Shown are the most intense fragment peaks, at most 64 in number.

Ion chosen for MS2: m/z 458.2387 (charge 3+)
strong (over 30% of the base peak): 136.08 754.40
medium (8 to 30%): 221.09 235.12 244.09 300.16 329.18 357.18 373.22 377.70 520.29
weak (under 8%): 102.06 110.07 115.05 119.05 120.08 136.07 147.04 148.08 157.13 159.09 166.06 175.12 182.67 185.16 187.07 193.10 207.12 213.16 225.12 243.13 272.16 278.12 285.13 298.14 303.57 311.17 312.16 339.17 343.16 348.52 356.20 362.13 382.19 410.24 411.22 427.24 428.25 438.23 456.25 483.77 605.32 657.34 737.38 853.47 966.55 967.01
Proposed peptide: YGGELVPHFPTR (very high, 99%)
PTMs: none; Elemental formula: C64H93N17O17; Calculated monoisotopic mass: 1371.6935 Da; Intensity explained: 87%; Cleavages seen: 10 of 11; Protein: Filamin B (FLNB, E1BKX7); Taxon: Bos taurus
What each peak is: Imm-E = 102.06, Imm-H = 110.07, int(GG) = 115.05, Imm-F = 120.08, Imm-Y = 136.08, y(1)+ = 175.12, int(LV-CO) = 185.16, int(GE) = 187.07, a(2)+ = 193.10, int(PH-CO) = 207.12, int(LV) = 213.16, b(2)+ = 221.09, int(EL-H2O) = 225.12, int(PH) = 235.12, int(EL) = 243.13, int(GGE) = 244.09, b(3)+ = 278.12, int(GEL) = 300.16, y(5)++ = 329.18, y(3)-NH3+ = 356.20, int(GGEL) = 357.18, y(3)+ = 373.22, y(6)++ = 377.70, int(PHF) = 382.19, y(7)++ = 427.24, y(4)+ = 520.29, y(11)++ = 605.32, y(5)+ = 657.34, y(6)-NH3+ = 737.38, y(6)+ = 754.40, y(7)+ = 853.47, y(8)+ = 966.55

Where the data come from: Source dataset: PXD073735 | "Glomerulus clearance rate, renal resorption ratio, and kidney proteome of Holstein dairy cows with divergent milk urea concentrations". Taxon: Bos taurus. Sample conditions: strain: German Holstein; material: kidney cortex and medulla; medium: total mixed ration, 15% crude protein. The digesting enzyme was trypsin. Measured on Q Exactive HF.